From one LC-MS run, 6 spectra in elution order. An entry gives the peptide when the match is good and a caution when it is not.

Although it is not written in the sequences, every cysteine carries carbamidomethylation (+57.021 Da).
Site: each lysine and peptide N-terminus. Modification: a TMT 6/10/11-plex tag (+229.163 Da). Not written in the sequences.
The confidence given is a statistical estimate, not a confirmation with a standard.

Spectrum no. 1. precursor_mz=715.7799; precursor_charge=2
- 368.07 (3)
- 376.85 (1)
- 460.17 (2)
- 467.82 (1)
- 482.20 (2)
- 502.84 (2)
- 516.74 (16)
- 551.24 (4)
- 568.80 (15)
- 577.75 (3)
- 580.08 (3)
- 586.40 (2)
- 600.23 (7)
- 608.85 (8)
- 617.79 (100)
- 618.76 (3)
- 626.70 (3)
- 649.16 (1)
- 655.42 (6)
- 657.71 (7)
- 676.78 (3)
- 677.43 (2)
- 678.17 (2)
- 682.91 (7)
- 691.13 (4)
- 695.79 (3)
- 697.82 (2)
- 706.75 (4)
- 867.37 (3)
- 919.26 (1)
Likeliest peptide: SIRS(ph)PS(ph)LS(ph)D
Assignment confidence: 0.95
Competing matches: none close
Error: -3.0 ppm
Protein: Transcription initiation factor TFIID subunit 2 (TAF2, Q6P1X5)
Fragment ions: 516.74 is b7-H3PO4²⁺, 580.08 is y5-H3PO4, 586.40 is b3, 600.23 is b8-H3PO4²⁺, 655.42 is b4-H3PO4, 706.75 is precursor-H2O²⁺

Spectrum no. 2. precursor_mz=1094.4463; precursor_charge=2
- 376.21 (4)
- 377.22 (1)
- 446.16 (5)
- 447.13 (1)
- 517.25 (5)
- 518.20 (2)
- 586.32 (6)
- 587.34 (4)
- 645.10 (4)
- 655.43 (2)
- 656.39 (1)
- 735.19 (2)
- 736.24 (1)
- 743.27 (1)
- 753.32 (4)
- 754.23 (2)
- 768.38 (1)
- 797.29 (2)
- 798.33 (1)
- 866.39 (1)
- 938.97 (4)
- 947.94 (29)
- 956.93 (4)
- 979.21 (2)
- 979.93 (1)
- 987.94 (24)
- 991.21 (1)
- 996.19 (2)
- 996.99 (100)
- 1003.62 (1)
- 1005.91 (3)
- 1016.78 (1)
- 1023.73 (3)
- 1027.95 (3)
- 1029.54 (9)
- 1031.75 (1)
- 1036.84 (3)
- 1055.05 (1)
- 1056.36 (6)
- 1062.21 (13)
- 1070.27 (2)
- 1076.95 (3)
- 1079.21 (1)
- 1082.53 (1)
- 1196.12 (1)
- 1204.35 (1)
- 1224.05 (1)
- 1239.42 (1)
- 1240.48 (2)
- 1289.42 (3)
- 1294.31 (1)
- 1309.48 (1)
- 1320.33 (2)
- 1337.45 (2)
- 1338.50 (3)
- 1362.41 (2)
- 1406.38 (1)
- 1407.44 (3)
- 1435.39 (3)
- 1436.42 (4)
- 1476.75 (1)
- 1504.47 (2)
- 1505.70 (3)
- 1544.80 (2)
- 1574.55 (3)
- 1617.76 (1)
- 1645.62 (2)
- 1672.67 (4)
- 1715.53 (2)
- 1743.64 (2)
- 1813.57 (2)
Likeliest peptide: SEAPNS(ph)S(ph)EEDS(ph)PIK
Assignment confidence: 0.85
Competing matches: anything else (prob. 0.15)
Error: -2.2 ppm
Protein: ZZ-type zinc finger-containing protein 3 (ZZZ3, Q8IYH5)
Fragment ions: 376.21 is y1, 377.22 is y1 isotope, 446.16 is b2, 447.13 is b2 isotope, 517.25 is b3, 518.20 is b3 isotope, 655.43 is y4-H3PO4, 656.39 is y4-H3PO4 isotope, 753.32 is y4, 754.23 is y4 isotope, 797.29 is b6-H3PO4, 798.33 is b6-H3PO4 isotope, 1062.21 is b7, 1320.33 is b9, 1337.45 is b10-H3PO4, 1362.41 is y9-H3PO4, 1407.44 is a10, 1435.39 is b10, 1504.47 is b11-H3PO4, 1574.55 is y10

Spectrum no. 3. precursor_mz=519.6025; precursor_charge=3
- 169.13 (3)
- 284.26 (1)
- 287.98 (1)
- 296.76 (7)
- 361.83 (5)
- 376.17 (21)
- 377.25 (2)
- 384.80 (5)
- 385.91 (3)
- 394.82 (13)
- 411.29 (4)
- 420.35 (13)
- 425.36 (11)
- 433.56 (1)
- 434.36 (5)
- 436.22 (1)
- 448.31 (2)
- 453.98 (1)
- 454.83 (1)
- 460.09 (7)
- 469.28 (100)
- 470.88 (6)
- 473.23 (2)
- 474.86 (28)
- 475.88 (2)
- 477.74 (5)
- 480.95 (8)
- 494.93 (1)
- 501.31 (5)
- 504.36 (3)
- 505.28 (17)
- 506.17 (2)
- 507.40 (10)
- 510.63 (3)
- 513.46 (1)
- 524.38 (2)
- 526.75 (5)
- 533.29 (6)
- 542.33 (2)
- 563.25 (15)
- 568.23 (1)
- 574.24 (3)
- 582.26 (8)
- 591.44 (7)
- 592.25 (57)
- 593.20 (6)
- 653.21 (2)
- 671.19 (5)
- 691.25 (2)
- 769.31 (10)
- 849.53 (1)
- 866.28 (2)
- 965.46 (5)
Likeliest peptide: VGDST(ph)PVSEK
Assignment confidence: 0.70
Competing matches: VGDS(ph)TPVSEK (prob. 0.30)
Protein: Golgi reassembly-stacking protein 2 (GORASP2, Q9H8Y8)
Fragment ions for the leading candidate: 296.76 is y3²⁺, 376.17 is y1, 377.25 is y1 isotope, 384.80 is b6-H3PO4²⁺, 394.82 is y5²⁺, 434.36 is b7-H3PO4²⁺, 477.74 is b8-H3PO4²⁺, 501.31 is b3, 505.28 is y2, 506.17 is y2 isotope, 526.75 is b8²⁺, 574.24 is y3-H2O, 582.26 is b9-H2O²⁺, 591.44 is b9²⁺, 592.25 is y3, 593.20 is y3 isotope, 769.31 is b5, 965.46 is b7

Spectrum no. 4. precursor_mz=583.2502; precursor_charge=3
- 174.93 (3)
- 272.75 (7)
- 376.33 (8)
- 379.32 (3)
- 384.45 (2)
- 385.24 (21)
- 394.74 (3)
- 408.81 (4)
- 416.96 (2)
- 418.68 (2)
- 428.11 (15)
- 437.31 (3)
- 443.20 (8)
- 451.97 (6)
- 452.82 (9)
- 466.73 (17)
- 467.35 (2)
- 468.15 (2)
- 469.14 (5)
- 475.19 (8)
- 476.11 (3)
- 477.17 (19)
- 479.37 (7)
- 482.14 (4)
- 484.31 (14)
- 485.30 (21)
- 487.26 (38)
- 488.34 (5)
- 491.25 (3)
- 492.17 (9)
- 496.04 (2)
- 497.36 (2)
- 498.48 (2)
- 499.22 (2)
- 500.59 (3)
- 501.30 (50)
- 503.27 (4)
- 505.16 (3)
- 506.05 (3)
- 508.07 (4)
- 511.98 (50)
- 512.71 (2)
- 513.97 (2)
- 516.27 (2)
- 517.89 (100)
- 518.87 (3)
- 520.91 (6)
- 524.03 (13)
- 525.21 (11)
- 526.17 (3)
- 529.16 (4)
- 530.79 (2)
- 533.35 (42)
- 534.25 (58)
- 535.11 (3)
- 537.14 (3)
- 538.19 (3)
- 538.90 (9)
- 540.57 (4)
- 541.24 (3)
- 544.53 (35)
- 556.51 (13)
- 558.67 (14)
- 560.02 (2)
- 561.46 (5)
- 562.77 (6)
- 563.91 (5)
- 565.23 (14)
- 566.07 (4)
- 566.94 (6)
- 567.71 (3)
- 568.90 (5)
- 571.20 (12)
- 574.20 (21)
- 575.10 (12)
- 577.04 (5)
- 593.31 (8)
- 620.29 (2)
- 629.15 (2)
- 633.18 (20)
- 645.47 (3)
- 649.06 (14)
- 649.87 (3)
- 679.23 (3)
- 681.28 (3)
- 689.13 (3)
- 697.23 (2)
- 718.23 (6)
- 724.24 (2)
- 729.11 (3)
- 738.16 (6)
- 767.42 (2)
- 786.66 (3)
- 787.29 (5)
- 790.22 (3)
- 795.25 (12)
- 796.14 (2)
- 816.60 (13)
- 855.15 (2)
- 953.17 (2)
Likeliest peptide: SST(ph)PLHS(ph)PS(ph)PIR
Assignment confidence: 0.70
Competing matches: SS(ph)TPLHS(ph)PS(ph)PIR (prob. 0.15); S(ph)STPLHS(ph)PS(ph)PIR (prob. 0.15)
Protein: BAG family molecular chaperone regulator 3 (BAG3, O95817)
Fragment ions for the leading candidate: 385.24 is y3, 428.11 is y7-H3PO4²⁺, 466.73 is b6²⁺, 477.17 is y7²⁺, 487.26 is b3-H3PO4, 488.34 is b3-H3PO4 isotope, 501.30 is b7-H3PO4²⁺, 533.35 is y9-H3PO4²⁺ or y8²⁺, 633.18 is b9-H3PO4²⁺, 649.06 is y5, 649.87 is y5 isotope, 718.23 is y6-H3PO4, 795.25 is b5, 796.14 is b5 isotope

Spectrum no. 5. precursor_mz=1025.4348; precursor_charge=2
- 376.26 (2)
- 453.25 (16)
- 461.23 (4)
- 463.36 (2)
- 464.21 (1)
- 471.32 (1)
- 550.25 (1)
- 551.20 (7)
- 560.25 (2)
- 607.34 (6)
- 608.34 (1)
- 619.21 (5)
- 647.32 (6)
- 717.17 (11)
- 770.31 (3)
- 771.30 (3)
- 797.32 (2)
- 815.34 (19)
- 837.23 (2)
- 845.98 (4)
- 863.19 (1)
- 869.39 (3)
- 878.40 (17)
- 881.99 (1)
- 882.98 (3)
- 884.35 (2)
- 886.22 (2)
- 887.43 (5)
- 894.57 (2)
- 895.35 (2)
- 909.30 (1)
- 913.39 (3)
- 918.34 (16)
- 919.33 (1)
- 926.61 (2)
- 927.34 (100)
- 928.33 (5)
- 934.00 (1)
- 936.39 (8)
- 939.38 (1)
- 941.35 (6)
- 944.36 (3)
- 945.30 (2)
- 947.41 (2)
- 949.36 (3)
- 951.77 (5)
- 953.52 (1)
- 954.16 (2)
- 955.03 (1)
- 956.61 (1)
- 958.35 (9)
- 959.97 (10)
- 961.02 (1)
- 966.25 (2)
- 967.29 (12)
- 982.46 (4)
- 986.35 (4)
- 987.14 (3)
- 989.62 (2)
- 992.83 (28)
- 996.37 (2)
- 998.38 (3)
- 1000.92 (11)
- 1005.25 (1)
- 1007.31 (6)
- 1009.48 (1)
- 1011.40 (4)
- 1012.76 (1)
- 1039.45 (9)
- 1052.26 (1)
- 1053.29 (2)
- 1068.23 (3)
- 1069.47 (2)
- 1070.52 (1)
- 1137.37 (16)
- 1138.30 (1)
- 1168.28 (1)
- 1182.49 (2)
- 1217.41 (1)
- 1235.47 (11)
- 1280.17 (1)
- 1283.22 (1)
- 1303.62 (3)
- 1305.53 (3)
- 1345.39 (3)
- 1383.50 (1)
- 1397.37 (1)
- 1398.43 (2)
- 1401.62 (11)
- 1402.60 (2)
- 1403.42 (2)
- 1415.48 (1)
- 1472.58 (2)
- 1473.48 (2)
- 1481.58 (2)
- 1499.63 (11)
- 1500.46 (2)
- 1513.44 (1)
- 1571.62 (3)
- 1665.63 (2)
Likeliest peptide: GPS(ph)PS(ph)PVGS(ph)PASVAQSR
Assignment confidence: 0.95
Competing matches: none close
Error: -1.1 ppm
Protein: AT-rich interactive domain-containing protein 1A (ARID1A, O14497)
Fragment ions: 453.25 is b3-H3PO4, 461.23 is y4, 550.25 is b4-H3PO4, 551.20 is b3, 560.25 is y5, 647.32 is y6, 717.17 is b5-H3PO4, 815.34 is b5 or y8, 913.39 is b7-H3PO4, 941.35 is y10-H3PO4, 982.46 is y9, 1011.40 is b7, 1039.45 is y10, 1137.37 is b9-H3PO4, 1138.30 is b9-H3PO4 isotope, 1235.47 is y12 or b9, 1305.53 is b11-H3PO4, 1401.62 is y14-H3PO4, 1499.63 is y14, 1500.46 is y14 isotope, 1571.62 is b13-H2O

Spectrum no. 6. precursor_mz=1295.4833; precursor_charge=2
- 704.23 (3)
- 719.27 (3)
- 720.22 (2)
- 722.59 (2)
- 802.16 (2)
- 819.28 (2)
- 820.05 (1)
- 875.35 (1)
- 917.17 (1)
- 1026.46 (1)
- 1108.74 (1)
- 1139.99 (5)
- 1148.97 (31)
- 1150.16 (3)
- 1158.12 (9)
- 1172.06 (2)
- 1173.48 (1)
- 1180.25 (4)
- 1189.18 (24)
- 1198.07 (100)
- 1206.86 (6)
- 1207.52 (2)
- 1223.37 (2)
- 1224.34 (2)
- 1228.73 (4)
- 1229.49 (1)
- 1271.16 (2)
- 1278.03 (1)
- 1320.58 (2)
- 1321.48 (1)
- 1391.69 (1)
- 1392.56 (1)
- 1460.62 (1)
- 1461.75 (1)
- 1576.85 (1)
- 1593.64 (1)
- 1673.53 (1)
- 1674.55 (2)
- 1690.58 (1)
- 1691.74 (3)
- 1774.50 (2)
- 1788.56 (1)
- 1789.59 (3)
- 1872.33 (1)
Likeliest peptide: LSSSDRYS(ph)DAS(ph)DDSFS(ph)EPR
Assignment confidence: 0.20
Competing matches: LSSSDRYS(ph)DAS(ph)DDS(ph)FSEPR (prob. 0.15); LSSSDRY(ph)SDAS(ph)DDSFS(ph)EPR (prob. 0.15); LSSSDRY(ph)SDAS(ph)DDS(ph)FSEPR (prob. 0.10); anything else (prob. 0.40)
Fragment ions for the leading candidate: 704.23 is y6-H3PO4, 719.27 is b5, 720.22 is b5 isotope, 802.16 is y6, 819.28 is y7-H3PO4, 1460.62 is b11-H3PO4, 1690.58 is b13-H3PO4

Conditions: organism=Homo sapiens. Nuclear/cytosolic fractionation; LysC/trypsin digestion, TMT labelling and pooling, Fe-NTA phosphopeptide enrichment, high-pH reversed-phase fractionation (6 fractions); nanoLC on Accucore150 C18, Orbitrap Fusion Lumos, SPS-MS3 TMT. The sample was digested using trypsin. Note that the data were acquired on Orbitrap Fusion Lumos with CID fragmentation. Low-resolution MS/MS; allow 0.5 m/z on fragment masses.